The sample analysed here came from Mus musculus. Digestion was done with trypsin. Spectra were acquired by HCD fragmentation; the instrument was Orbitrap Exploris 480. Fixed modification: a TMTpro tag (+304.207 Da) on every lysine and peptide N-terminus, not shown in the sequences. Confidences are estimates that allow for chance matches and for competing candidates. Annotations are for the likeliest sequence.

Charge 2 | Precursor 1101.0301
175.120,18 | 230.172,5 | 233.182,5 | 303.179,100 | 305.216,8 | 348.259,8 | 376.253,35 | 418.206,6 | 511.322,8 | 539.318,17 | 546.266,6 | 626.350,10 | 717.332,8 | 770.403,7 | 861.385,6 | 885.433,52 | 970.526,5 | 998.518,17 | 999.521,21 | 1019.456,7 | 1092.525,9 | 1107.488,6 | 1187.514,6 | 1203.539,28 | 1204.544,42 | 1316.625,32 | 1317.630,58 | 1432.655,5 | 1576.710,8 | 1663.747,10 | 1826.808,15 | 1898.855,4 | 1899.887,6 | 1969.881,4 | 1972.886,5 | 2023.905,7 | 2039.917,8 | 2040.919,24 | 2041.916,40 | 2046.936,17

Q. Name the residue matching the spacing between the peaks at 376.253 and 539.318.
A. Here the gap is 163.065, a match for tyrosine (Y) with its residue mass of 163.063.

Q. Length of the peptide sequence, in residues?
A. The peptide has 22 residues.

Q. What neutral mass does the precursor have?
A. The expression (m/z − 1.00728) × 2 evaluates to 2200.046 Da.

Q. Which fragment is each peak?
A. 175.120: y1 | 303.179: y3 | 305.216: tag ion | 348.259: a1 | 376.253: b1 | 418.206: y4 | 511.322: a2 | 539.318: b2 | 546.266: y6 | 626.350: b3 | 717.332: y9 | 770.403: b5 | 861.385: y11 | 885.433: b6 | 970.526: a7 | 998.518: b7 | 999.521: b7 13C | 1019.456: y13 | 1092.525: p-NH3^2+ | 1203.539: y15 | 1316.625: y16

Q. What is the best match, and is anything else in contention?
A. AYSGSDLPSGTGSGGGGADGAR 0.99

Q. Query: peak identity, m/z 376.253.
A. m/z 376.253 = b1; the first residue (A), charge 1+.

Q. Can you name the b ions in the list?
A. b1, b2, b3, b5, b6 and b7.

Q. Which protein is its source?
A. E3 ubiquitin-protein ligase ZNRF2 (Znrf2, Q71FD5), residues 16 to 37.

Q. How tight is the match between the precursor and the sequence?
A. Computed m/z 1101.0231, giving +6.3 ppm error.